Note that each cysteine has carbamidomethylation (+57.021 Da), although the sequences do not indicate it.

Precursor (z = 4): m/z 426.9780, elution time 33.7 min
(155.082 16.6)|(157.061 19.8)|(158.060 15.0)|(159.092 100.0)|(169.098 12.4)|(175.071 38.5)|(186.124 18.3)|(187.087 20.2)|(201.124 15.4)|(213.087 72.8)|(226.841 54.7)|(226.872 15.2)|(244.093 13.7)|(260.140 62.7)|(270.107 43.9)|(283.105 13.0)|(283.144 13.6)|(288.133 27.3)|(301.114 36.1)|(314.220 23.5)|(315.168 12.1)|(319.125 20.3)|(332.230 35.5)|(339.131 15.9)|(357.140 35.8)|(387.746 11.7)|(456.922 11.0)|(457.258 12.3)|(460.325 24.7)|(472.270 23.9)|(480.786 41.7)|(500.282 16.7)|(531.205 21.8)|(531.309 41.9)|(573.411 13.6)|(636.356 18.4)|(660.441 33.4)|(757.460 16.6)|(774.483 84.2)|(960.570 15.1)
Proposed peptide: SSSGPDLTWNSLKGKK, secure, 99%
Modifications: none | Formula: C74H121N21O25 | Bond coverage: 10 of 15 | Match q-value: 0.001 | Precursor neutral mass: 1703.883 Da | Order not shown by the fragments: S3-G4, P5-D6, G14-K16
Assignments:
332.230: y3
460.325: y4
573.411: y5
660.441: y6
774.483: y7
387.746: y7++
960.570: y8
480.786: y8++
531.309: y9++
175.071: b2
319.125: b4
531.205: b6
314.220: y3-H2O
757.460: y7-NH3
472.270: y8-NH3++
636.356: y11-H2O++
157.061: b2-H2O
244.093: b3-H2O
301.114: b4-H2O
155.082: internal-GP
186.124: internal-KG
201.124: internal-SL
213.087: internal-PD
260.140: internal-TW-CO
270.107: internal-GPD
288.133: internal-TW
315.168: internal-NSL
357.140: internal-SGPD
159.092: imm W

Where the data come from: Sample origin: Equus caballus. Protease used: trypsin. Fragmentation = HCD.